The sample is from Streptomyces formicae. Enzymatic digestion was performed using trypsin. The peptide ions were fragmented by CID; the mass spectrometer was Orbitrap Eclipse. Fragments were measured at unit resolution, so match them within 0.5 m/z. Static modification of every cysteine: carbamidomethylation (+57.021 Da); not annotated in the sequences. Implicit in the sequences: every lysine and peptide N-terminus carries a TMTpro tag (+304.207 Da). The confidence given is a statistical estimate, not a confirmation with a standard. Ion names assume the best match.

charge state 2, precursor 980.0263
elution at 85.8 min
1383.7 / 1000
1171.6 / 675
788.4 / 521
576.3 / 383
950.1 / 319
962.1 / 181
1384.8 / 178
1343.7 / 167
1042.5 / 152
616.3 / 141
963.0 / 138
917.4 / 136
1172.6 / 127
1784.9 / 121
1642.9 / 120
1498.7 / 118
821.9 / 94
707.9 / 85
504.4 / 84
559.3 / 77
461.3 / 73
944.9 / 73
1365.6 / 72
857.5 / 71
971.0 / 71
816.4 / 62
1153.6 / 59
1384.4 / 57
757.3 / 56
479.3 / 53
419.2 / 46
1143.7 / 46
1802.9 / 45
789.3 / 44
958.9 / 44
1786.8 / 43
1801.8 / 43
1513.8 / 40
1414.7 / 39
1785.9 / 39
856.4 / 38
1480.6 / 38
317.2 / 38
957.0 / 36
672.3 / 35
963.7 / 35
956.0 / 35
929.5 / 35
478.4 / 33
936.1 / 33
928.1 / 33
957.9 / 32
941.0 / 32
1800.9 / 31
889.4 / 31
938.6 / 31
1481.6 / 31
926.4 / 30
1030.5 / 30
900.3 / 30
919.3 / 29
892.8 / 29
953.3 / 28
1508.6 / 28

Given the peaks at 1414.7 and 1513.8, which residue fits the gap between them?
For a gap of 99.1, the match is valine (V), with residue mass 99.1.

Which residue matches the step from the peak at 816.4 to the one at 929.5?
Here the gap is 113.1, a match for leucine or isoleucine (L/I) with its residue mass of 113.1.

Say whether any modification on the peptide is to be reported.
No, there is none to report.

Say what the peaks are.
y3+ +AAR (317.2), y6+ +AVE (616.3), y8+ +AE (816.4), y9+ +I (929.5), y10+ +L (1042.5), y11+ +E (1171.6), y13+ +PD (1383.7), y14+ +D (1498.7), b1+ +R (461.3), b2+ +D (576.3), b4+ +PD (788.4), b5+ +E (917.4), b6+ +L (1030.5), b7+ +I (1143.7), b9+ +AE (1343.7), b9++ (672.3), b10+ +A (1414.7), b10++ (707.9), b11+ +V (1513.8), b12+ +E (1642.9), b12++ (821.9), b14+ +AA (1784.9), y11-H2O+ (1153.6), y14-H2O+ (1480.6), b2-NH3+ (559.3), b5-NH3+ (900.3), a5+ (889.4), precursor-H2O++ (971.0), b4+ iso1 (789.3), y11+ iso1 (1172.6), b14+ iso1 (1785.9)

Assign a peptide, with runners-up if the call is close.
RDPDELIAEAVEAAR (confident)